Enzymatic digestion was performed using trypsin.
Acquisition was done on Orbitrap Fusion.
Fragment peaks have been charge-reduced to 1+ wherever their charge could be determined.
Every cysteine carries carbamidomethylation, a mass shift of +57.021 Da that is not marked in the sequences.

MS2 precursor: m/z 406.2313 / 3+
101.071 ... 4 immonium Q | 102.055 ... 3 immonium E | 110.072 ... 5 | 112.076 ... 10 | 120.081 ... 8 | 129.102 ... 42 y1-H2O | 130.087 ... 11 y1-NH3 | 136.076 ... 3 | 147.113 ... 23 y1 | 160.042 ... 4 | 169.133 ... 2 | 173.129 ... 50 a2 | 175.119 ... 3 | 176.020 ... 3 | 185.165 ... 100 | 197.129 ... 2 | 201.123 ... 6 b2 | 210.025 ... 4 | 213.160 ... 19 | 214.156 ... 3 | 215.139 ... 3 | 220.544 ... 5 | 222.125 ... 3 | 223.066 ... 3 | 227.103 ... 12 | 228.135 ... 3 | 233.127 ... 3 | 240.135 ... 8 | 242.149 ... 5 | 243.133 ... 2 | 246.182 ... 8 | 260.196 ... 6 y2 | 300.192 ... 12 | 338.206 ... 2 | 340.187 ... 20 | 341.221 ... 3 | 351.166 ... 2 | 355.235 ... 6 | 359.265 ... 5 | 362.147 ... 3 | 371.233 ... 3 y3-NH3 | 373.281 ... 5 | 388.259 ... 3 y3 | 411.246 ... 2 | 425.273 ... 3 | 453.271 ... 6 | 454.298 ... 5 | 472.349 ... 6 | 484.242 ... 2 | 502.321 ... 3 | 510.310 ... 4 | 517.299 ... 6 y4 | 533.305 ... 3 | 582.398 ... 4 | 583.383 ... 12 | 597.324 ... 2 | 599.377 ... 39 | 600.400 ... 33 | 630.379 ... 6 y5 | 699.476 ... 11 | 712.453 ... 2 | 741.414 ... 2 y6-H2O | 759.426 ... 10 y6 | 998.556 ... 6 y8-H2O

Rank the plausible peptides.
SLEKELEQLK (prob. 99%)

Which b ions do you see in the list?
b2.

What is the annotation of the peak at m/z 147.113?
That peak, m/z 147.113, is y1: the last residue (K), charge 1+.

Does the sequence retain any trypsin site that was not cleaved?
The chain stayed uncut after K4, which makes 1.

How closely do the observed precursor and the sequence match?
By calculation the m/z is 406.2310, which means an error of +0.8 ppm.